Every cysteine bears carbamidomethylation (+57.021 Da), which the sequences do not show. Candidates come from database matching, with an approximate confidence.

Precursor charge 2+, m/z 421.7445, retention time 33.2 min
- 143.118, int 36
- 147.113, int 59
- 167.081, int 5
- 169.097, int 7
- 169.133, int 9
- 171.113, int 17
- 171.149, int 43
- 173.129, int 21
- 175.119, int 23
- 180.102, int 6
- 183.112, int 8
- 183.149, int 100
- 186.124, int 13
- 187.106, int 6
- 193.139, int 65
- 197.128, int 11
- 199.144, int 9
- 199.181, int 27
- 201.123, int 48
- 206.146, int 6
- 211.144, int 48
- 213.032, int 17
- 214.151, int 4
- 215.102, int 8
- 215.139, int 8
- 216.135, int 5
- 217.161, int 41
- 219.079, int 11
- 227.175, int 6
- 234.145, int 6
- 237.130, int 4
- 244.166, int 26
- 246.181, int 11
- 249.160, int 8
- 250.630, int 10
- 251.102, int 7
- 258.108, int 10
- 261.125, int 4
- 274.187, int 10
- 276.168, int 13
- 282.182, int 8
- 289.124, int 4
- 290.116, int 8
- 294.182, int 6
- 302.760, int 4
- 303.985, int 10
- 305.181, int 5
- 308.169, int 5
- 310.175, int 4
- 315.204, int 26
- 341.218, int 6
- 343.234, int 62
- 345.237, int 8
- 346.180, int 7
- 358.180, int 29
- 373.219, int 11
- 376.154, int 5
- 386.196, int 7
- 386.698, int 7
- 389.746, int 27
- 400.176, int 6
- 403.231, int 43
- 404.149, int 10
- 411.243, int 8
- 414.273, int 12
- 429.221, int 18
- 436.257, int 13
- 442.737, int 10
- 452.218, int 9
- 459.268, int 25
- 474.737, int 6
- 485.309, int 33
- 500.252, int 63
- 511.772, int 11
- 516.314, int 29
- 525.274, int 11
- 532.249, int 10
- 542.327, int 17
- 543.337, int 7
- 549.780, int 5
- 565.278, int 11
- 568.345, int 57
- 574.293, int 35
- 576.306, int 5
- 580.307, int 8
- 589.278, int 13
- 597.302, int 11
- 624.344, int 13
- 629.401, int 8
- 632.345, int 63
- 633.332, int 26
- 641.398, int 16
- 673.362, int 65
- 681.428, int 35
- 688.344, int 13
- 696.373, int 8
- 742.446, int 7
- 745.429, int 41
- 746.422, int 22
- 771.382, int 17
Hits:
#1 PLM[+15.9949]AAPVK 99%
Mods: oxidation on M3 | Elemental formula: C38H67N9O10S | Monoisotopic mass: 841.4732 Da | Source protein: Reticulon (RTN1, E1BP30) | Precursor neutral mass: 841.474 Da | Peptide ends: one end was not made by the enzyme | Order taken from the database: none
Marked peaks:
* 147.113 = y1
* 183.149 = a2
* 211.144 = b2
* 246.181 = y2
* 290.116 = int(M[+15.9949]AA)
* 294.182 = b3-64
* 341.218 = y7-64^2+
* 343.234 = y3
* 358.180 = b3
* 373.219 = y7^2+
* 389.746 = precursor-64^2+
* 414.273 = y4
* 429.221 = b4
* 436.257 = b5-64
* 485.309 = y5
* 500.252 = b5
* 568.345 = y6-64
* 597.302 = b6
* 632.345 = y6
* 681.428 = y7-64
* 696.373 = b7
* 745.429 = y7

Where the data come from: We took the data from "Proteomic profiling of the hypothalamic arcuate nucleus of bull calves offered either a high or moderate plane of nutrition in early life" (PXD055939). Sample organism: Bos taurus. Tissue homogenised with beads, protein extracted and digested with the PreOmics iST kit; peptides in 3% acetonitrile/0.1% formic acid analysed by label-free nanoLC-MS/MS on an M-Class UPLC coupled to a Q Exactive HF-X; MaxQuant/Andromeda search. Conditions of this sample: material: hypothalamic arcuate nucleus. Digested with trypsin. Frag. method: HCD.